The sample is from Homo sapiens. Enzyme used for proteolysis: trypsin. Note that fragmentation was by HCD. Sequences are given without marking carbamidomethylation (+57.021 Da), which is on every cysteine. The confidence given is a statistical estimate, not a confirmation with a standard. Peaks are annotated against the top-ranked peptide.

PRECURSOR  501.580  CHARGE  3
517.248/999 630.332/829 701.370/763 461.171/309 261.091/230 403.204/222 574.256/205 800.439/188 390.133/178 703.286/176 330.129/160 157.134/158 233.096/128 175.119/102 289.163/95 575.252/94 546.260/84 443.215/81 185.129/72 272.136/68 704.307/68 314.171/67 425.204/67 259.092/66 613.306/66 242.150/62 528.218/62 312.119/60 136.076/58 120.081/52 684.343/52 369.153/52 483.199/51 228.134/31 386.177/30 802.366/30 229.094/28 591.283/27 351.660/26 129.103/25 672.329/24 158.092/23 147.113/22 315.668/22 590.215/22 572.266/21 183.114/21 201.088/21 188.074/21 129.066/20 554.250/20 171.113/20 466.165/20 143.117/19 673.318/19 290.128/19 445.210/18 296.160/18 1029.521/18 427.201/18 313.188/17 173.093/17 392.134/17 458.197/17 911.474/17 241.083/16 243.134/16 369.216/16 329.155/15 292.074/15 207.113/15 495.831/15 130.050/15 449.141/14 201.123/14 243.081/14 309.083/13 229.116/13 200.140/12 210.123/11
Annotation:
mz,ion
175.119,y1 +R
289.163,y2 +N
403.204,y3 +N
517.248,y4 +N
630.332,y5 +I
315.668,y5^2+
701.370,y6 +A
800.439,y7 +V
261.091,b2 +ME
390.133,b3 +E
461.171,b4 +A
574.256,b5 +L
802.366,b7 +Q(deam)V
158.092,y1-17
272.136,y2-17
386.177,y3-17
613.306,y5-17
684.343,y6-17
243.081,b2-18
233.096,a2
546.260,a5
143.117,internal-VA-28
157.134,internal-AL-28
171.113,internal-VA
173.093,internal-EA-28
185.129,internal-AL
200.140,internal-IN-28
201.088,internal-EA
228.134,internal-IN
229.094,internal-NN
241.083,internal-EE-18
243.134,internal-LQ(deam)
259.092,internal-EE
296.160,internal-EAL-18
312.119,internal-EEA-18
314.171,internal-EAL
330.129,internal-EEA
443.215,internal-EEAL
Possible peptides:
1. MEEALQ(deam)VAINNNR, probability 99%
Chemical formula: C61H103N19O23S
Monoisotopic mass: 1501.7195 Da
Explained intensity: 81%
Backbone bonds with an ion: 11 of 12
Neutral mass: 1501.718 Da